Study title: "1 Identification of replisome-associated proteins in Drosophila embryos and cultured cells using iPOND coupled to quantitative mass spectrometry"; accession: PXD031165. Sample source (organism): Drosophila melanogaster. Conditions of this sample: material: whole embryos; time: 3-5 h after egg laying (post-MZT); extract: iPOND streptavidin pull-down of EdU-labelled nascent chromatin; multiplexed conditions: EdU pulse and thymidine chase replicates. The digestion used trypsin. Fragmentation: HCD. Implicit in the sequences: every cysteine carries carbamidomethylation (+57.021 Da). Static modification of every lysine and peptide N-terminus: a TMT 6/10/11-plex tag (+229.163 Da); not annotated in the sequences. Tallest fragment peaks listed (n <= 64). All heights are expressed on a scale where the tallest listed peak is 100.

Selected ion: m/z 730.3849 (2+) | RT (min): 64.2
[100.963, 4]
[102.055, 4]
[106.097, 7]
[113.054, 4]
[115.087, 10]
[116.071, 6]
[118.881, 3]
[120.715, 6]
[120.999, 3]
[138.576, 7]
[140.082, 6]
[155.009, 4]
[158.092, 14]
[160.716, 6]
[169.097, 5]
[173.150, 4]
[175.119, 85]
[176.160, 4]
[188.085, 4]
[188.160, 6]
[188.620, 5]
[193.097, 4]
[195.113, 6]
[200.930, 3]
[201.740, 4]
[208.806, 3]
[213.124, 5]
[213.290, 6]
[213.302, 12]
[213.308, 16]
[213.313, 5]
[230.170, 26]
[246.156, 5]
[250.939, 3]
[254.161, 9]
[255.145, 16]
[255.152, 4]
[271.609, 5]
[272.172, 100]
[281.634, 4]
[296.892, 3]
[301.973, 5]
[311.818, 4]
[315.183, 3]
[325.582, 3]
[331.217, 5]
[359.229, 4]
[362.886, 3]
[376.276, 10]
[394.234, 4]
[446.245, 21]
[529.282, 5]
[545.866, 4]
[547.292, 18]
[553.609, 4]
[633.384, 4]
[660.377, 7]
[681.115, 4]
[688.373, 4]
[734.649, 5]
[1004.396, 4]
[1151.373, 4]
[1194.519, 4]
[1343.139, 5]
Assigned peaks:
y1+ +R 175.119
y2+ +P 272.172
b1+ +T 331.217
b2+ +D 446.245
b3+ +T 547.292
b4+ +I 660.377
y1-NH3+ 158.092
y2-H2O+ 254.161
y2-NH3+ 255.145
b3-H2O+ 529.282
imm E 102.055
whole tag 230.170
Interpretation: TDTILENGDPR, probability 98%
PTMs: only the fixed ones
Monoisotopic mass: 1458.7517 Da
Error: +2.4 ppm
Explained intensity: 54%
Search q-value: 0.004